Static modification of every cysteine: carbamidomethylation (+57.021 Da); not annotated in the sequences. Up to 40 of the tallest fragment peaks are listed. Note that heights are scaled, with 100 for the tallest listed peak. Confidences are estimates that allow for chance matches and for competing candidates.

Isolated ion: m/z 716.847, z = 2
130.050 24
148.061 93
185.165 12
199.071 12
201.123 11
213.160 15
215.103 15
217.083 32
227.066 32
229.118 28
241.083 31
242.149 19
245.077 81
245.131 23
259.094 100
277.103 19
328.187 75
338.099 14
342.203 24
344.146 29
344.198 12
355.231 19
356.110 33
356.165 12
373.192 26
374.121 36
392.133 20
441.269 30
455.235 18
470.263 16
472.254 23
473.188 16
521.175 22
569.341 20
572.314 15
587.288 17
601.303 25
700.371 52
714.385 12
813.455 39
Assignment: VDLLQMLVEDEE, 99%
Mods: none | Chemical formula: C61H101N13O24S | Protein: Thioredoxin domain-containing protein 17 (LOC113508756, A0A7E5X5B1) | Organism: Trichoplusia ni | Observed mass: 1431.679 Da | Residues the ladder does not order: V1-D2, Q5-M6
Assignments: y1 (148.061); y2 (277.103); y3 (392.133); y4 (521.175); b2 (215.103); b3 (328.187); b4 (441.269); b6 (700.371); b7 (813.455); y1-H2O (130.050); y2-H2O (259.094); y3-H2O (374.121); int LV-CO (185.165); int DL-CO (201.123); int LV (213.160); int ED-CO (217.083); int ED-H2O (227.066); int DL (229.118); int LQ (242.149); int ED (245.077); int ML (245.131); int DLL (342.203); int VED (344.146); int MLV (344.198); int LQM (373.192); int DLLQ (470.263); int VEDE (473.188)

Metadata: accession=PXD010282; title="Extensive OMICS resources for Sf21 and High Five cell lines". Species listed for the study: Spodoptera frugiperda and Trichoplusia ni. The sample was digested using trypsin. Charge deconvolution was applied to those fragments whose charge was readable.